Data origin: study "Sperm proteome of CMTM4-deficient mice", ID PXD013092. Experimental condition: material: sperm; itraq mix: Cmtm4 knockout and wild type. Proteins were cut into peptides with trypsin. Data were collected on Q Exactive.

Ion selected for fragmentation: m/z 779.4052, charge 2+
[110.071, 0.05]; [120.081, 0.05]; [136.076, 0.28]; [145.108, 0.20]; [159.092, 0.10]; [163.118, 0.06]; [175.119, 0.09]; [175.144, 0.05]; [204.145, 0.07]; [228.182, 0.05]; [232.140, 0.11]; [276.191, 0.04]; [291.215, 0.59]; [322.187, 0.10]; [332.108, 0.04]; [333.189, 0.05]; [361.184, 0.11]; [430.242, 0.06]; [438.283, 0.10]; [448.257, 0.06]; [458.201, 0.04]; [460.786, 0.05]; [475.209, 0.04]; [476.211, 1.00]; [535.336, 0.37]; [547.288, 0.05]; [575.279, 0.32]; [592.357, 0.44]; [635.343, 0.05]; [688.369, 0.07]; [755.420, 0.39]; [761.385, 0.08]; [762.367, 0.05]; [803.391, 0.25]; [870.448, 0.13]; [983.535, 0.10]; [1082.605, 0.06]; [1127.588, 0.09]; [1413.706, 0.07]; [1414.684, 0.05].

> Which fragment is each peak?
y1 at 291.215, y2 at 438.283, y3 at 535.336, y4 at 592.357, y5 at 755.420, y6 at 870.448, y7 at 983.535, y8 at 1082.605, b1 at 232.140, b2 at 361.184, b3 at 476.211, b4 at 575.279, b5 at 688.369, b6 at 803.391, b3-18 at 458.201, a1 at 204.145, a2 at 333.189, a4 at 547.288, immonium F at 120.081, immonium Y at 136.076, tag ion at 145.108

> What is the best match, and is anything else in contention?
[iTRAQ4plex]-SEDVLDYGPFK[iTRAQ4plex]
Reliability: high

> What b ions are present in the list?
b1, b2, b3, b4, b5 and b6.

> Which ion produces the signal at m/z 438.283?
Identity of m/z 438.283: y2 - the last 2 residues (FK), charge 1+.

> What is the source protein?
Dolichyl-diphosphooligosaccharide--protein glycosyltransferase subunit 1 (Rpn1, Q91YQ5), residues 195 to 205.

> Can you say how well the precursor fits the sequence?
That is an error of -0.5 ppm, since the calculated m/z is 779.4056.